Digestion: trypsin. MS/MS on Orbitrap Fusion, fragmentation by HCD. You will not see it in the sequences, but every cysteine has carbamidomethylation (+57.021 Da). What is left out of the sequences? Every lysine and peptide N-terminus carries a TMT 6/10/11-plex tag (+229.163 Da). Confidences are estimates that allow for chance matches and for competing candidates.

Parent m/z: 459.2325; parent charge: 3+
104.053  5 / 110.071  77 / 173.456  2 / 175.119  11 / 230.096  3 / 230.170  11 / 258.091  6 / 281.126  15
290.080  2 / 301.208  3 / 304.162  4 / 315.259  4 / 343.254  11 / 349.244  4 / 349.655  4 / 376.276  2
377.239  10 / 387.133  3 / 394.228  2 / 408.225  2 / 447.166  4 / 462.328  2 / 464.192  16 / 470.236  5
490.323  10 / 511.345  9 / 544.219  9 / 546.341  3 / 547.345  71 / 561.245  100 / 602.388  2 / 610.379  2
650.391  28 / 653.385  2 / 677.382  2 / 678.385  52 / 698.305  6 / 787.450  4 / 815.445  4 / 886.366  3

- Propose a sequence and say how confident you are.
  FLGMHPCER
Estimated probability: 0.99
Could also be: none

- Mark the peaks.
  104.053 is imm M, 110.071 is imm H, 175.119 is y1, 230.096 is int(PC-CO), 230.170 is tag ion, 258.091 is int(PC), 281.126 is y4++, 290.080 is int(CE), 304.162 is y2, 349.244 is a1, 349.655 is y5++, 377.239 is b1, 387.133 is int(PCE), 408.225 is b5++, 447.166 is y3-NH3, 462.328 is a2, 464.192 is y3, 490.323 is b2, 544.219 is y4-NH3, 547.345 is b3, 561.245 is y4, 650.391 is a4, 678.385 is b4, 698.305 is y5, 787.450 is a5, 815.445 is b5, 886.366 is y7

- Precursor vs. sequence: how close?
  Expected m/z 459.2319; deviation +1.2 ppm.

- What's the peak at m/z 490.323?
  The peak at m/z 490.323 is assigned to b2, which represents the first 2 residues (FL), charge 1+.

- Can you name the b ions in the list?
  b1, b2, b3, b4 and b5.

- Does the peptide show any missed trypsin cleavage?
  It has none.